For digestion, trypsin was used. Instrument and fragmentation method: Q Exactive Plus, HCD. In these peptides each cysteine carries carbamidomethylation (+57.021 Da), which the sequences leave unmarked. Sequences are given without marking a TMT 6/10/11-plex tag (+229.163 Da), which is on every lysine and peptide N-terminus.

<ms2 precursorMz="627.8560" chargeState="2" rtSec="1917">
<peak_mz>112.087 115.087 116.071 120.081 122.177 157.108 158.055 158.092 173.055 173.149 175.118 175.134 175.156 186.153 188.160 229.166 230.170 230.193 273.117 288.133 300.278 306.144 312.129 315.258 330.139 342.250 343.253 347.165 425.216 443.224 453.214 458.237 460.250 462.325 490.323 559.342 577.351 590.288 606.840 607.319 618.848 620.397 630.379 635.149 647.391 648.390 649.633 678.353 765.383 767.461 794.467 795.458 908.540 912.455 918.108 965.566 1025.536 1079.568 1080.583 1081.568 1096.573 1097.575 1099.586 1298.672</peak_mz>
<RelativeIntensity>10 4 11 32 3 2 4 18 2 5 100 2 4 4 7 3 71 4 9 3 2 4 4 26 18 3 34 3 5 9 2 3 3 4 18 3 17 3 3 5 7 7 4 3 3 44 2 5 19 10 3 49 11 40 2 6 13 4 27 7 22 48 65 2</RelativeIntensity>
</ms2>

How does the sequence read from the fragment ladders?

Neutral mass 1253.697 Da (precursor m/z 627.8560, 2+).

y ladder, read from the C-terminal end, beginning with water plus a proton (19.018):
y1 175.118: +156.100 = R
y3 347.165: +172.047 = a gap (could be D + G, in either order)
y4 460.250: +113.085 = L/I
y5 607.319: +147.069 = F
y6 678.353: +71.034 = A
y7 765.383: +87.030 = S
y8 912.455: +147.072 = F
Spacing between the final y ion and MH+: 342.25 = L/I with the terminal +229.16

The b series is read from the N-terminus and starts from a proton (1.007):
b1 343.253: +342.246 = L/I with the terminal +229.16
b2 490.323: +147.070 = F
b3 577.351: +87.028 = S
b4 648.390: +71.039 = A
b5 795.458: +147.068 = F
b6 908.540: +113.082 = L/I
b7 965.566: +57.026 = G
b8 1080.583: +115.017 = D
Delta mass, final b ion to full peptide (MH+ minus water): 156.11 = R

Answer: the peptide is LFSAFLGDR, with calculated mass 1253.697 Da. Caveat: nothing in these steps tells L from I.

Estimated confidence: 0.99
Ion assignments: imm(R-NH3) 112.09, imm(F) 120.08, y1-H2O 157.11, y1-NH3 158.09, int GD 173.06, y1 175.12, tag ion 230.17, y2-NH3 273.12, int FSA-H2O 288.13, int FSA 306.14, a1 315.26, y3-NH3 330.14, b1 343.25, y3 347.17, y4-NH3 443.22, int FSAF 453.21, y4 460.25, a2 462.33, b2 490.32, b3-H2O 559.34, b3 577.35, y5-NH3 590.29, y5 607.32, prec-H2O²⁺ 618.85, a4 620.40, b4-H2O 630.38, b4 648.39, y6 678.35, y7 765.38, a5 767.46, b5 795.46, b6 908.54, y8 912.46, b7 965.57, b8 1080.58